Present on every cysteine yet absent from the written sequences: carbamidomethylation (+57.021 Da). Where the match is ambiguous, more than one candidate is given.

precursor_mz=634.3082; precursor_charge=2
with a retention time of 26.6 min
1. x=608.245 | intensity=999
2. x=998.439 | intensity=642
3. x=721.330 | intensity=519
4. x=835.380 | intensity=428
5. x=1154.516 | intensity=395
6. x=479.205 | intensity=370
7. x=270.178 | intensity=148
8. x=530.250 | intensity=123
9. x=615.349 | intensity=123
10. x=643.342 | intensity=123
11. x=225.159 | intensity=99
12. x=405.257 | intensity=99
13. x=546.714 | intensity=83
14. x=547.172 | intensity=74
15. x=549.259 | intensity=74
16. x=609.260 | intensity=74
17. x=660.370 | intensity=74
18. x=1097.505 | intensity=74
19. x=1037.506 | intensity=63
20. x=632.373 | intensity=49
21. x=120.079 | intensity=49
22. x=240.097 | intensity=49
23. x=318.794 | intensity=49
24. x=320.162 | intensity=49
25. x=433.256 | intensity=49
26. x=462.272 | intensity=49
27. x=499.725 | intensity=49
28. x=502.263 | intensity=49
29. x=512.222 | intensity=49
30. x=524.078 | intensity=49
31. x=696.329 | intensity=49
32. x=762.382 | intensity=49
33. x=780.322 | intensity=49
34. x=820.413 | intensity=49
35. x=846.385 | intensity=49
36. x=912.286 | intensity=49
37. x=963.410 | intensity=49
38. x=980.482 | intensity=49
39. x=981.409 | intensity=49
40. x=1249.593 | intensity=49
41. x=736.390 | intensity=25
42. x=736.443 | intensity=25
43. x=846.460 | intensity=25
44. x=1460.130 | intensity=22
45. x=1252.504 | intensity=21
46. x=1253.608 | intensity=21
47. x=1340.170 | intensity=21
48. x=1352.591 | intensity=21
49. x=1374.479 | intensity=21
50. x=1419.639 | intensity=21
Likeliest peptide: IGVYNIEGCSR 0.99
Chemical formula: C53H86N16O18S | Theoretical neutral mass: 1266.6027 Da | Precursor mass error: -0.6 ppm | Explained intensity: 71% | Backbone bonds with an ion: 7 of 10 | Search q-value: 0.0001 | Protein: Protein transport protein SEC31 B like (CEY00_Acc07779, A0A2R6RD55) | Protein positions: 331-341 | Organism: Actinidia chinensis
Assignments:
| m/z | ion |
|---|---|
| 608.25 | y_5 |
| 998.44 | y_8 |
| 721.33 | y_6 |
| 835.38 | y_7 |
| 1154.52 | y_10 |
| 479.21 | y_4 |
| 270.18 | b_3 |
| 530.25 | b_5-17 |
| 643.34 | b_6-17 |
| 549.26 | y_9^2 |
| 660.37 | b_6 |
| 1097.51 | y_9 |
| 632.37 | a_6 |
| 320.16 | internal GVY |
| 499.73 | y_8^2 |
| 981.41 | y_8-17 |

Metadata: Sample source (organism): Actinidia chinensis. EVs pelleted by ultracentrifugation (100000 g) from germination medium, lysed in RIPA, S-trap trypsin digestion, RP-HPLC (C18 microflow) on TripleTOF 6600+, data-dependent acquisition (Top 30). Recorded for this sample: material: extracellular vesicles from pollen; treatment: germinated pollen; medium: germination medium (10% sucrose, boric acid, calcium nitrate). The sample was digested using trypsin. Run on TripleTOF 6600.